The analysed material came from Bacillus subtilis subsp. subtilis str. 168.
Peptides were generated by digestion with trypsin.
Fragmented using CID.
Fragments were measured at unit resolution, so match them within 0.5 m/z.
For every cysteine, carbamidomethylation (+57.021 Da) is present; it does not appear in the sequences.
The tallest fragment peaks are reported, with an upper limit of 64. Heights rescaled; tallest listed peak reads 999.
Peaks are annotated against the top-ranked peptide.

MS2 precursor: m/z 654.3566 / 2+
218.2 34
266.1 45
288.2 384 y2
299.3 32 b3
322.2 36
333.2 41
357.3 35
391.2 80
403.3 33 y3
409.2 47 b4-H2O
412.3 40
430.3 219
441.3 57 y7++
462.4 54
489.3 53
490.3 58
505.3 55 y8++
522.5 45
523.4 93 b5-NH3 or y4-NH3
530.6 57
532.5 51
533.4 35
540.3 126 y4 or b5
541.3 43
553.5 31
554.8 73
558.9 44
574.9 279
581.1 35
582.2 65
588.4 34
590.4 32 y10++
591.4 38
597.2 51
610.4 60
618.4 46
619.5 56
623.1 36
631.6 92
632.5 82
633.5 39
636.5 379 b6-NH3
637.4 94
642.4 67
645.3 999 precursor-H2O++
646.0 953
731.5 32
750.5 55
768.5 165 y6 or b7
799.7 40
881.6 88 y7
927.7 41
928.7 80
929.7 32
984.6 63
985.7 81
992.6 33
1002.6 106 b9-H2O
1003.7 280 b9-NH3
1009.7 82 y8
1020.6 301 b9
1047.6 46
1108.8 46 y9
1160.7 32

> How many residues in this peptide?
The peptide has 11 residues.

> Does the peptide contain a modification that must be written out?
The answer is no.

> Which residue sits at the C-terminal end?
The residue is arginine (R).

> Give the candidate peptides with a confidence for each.
QAVQILDHDIR
Conf.: 0.99

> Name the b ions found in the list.
b3 and b9.

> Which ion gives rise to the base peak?
m/z 645.3 is precursor-H2O++: the whole peptide after loss of water.

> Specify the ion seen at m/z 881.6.
At m/z 881.6 the ion is y7, which denotes the last 7 residues (ILDHDIR), charge 1+.

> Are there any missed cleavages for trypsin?
Count: 0.